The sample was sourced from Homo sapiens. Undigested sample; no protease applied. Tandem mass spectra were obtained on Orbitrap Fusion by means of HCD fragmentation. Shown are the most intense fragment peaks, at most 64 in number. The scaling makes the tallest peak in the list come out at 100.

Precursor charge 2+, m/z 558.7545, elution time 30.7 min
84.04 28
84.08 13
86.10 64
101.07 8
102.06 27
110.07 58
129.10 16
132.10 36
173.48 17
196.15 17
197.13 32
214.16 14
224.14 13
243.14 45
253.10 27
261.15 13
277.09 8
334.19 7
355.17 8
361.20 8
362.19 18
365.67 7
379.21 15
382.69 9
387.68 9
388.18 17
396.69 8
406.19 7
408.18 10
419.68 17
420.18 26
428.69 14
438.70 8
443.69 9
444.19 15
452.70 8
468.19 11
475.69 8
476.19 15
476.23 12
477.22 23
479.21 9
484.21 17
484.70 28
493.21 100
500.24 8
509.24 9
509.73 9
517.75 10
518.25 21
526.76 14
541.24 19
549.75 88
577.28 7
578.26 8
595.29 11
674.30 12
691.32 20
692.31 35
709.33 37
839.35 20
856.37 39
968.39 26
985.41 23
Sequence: QLHDTNM[Oxidation]EL
Reliability: secure
Runners-up: none in contention
Mods: oxidation on M7
Calculated mass: 1115.4917 Da
Error: +2.4 ppm
Source protein: Protein phosphatase 1 regulatory subunit 12A (PPP1R12A, O14974)
Position in protein: 949-957
Species: Homo sapiens
Precursor neutral mass: 1115.494 Da
Identified fragments: {"84.04": "Imm-E-H2O", "86.10": "Imm-L/I", "101.07": "a1", "102.06": "Imm-E", "110.07": "Imm-H", "132.10": "y1", "214.16": "a2", "224.14": "b2-H2O", "243.14": "y2-H2O", "253.10": "internal HD", "261.15": "y2", "277.09": "internal M[Oxidation]E", "355.17": "b6^2+", "361.20": "b3-H2O", "362.19": "b3-NH3", "379.21": "b3", "408.18": "y3", "419.68": "b7-H2O^2+", "420.18": "b7-NH3^2+", "428.69": "b7^2+", "468.19": "internal HDTN", "476.23": "b4-H2O", "477.22": "b4-NH3", "484.21": "b8-H2O^2+", "484.70": "b8-NH3^2+", "493.21": "b8^2+", "526.76": "precursor-CH4SO^2+", "549.75": "precursor-H2O^2+", "577.28": "b5-H2O", "578.26": "b5-NH3", "595.29": "b5", "691.32": "b6-H2O", "692.31": "b6-NH3", "709.33": "b6", "839.35": "b7-NH3", "856.37": "b7", "968.39": "b8-NH3", "985.41": "b8"}